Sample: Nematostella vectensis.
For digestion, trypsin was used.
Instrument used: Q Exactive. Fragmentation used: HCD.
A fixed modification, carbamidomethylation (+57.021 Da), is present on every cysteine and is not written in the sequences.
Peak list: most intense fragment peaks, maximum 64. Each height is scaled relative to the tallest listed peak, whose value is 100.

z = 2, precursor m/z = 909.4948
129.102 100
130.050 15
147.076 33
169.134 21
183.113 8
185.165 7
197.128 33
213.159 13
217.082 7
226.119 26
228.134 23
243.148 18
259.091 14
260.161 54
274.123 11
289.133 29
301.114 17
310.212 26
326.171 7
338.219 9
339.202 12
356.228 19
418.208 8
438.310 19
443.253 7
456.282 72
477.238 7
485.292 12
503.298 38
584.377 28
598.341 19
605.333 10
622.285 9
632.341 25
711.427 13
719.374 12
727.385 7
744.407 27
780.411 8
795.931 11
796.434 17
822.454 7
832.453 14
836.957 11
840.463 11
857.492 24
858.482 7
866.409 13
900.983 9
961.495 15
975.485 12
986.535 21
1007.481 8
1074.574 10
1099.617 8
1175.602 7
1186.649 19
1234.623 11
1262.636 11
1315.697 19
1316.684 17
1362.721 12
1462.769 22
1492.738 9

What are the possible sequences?
#1 LNKFESLELCKPVLQ, confident

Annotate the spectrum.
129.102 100 none
130.050 15 y1-NH3
147.076 33 y1
169.134 21 internal PV-CO
183.113 8 none
185.165 7 internal VL-CO
197.128 33 internal PV
213.159 13 internal VL
217.082 7 internal ES
226.119 26 none
228.134 23 b2
243.148 18 internal NK
259.091 14 none
260.161 54 y2
274.123 11 internal LC
289.133 29 internal CK
301.114 17 none
310.212 26 internal PVL
326.171 7 none
338.219 9 b3-H2O
339.202 12 b3-NH3
356.228 19 b3
418.208 8 none
438.310 19 internal KPVL
443.253 7 internal SLEL
456.282 72 y4
477.238 7 internal FESL
485.292 12 b4-H2O
503.298 38 b4
584.377 28 y5
598.341 19 none
605.333 10 none
622.285 9 none
632.341 25 b5
711.427 13 none
719.374 12 b6
727.385 7 y6-NH3
744.407 27 y6
780.411 8 none
795.931 11 y13++
796.434 17 y13++ isotope
822.454 7 none
832.453 14 b7
836.957 11 none
840.463 11 y7-NH3
857.492 24 y7
858.482 7 none
866.409 13 none
900.983 9 precursor-NH3++
961.495 15 b8
975.485 12 none
986.535 21 y8
1007.481 8 none
1074.574 10 b9
1099.617 8 y9
1175.602 7 none
1186.649 19 y10
1234.623 11 b10
1262.636 11 none
1315.697 19 y11
1316.684 17 none
1362.721 12 b11
1462.769 22 y12
1492.738 9 none

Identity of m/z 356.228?
The m/z 356.228 peak is b3, meaning the first 3 residues (LNK), charge 1+.

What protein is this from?
Clathrin heavy chain (NEMVEDRAFT_v1g163153, A7RVC0), residues 427 to 441.

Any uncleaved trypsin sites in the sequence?
Number missed: 1, directly after K3.

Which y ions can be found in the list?
y1, y2, y4, y5, y6, y7, y8, y9, y10, y11, y12 and y13.